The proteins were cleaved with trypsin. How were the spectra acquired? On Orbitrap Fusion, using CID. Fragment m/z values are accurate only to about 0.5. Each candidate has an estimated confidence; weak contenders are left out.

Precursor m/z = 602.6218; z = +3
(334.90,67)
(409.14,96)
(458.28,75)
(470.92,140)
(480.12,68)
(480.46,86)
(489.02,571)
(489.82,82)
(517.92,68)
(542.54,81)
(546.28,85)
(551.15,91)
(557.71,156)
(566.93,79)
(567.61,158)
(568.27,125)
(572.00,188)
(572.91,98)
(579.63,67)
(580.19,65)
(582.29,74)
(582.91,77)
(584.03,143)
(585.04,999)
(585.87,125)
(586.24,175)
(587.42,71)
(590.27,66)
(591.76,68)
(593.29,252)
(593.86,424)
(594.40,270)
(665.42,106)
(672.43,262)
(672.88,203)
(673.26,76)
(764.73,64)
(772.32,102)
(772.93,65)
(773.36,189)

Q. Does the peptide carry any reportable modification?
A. None to report.

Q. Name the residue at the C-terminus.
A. Arginine, written R.

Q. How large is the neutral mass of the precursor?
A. Mass (neutral) 1804.844 Da, computed as (m/z − 1.00728) × 3.

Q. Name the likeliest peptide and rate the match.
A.
#1 FDSINSSKDFGGAAFSR | 0.99

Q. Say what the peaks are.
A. 409.14 y3, 480.12 y4, 551.15 y5, 665.42 y7, 572.00 y11²⁺, 672.43 y13²⁺, 772.32 y15²⁺, 590.27 y6-H2O, 489.02 b9-H2O²⁺

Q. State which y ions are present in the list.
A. y3, y4, y5, y7, y11, y13 and y15.

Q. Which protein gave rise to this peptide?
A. Calcium-binding EF hand family protein (ATEH1, Q9LM78), residues 920 to 936; number of other genes with the same peptide: 4.

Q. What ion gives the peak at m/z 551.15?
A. At m/z 551.15 the ion is y5, which denotes the last 5 residues (AAFSR), charge 1+.

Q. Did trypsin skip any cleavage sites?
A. Yes; the enzyme missed 1, after K8.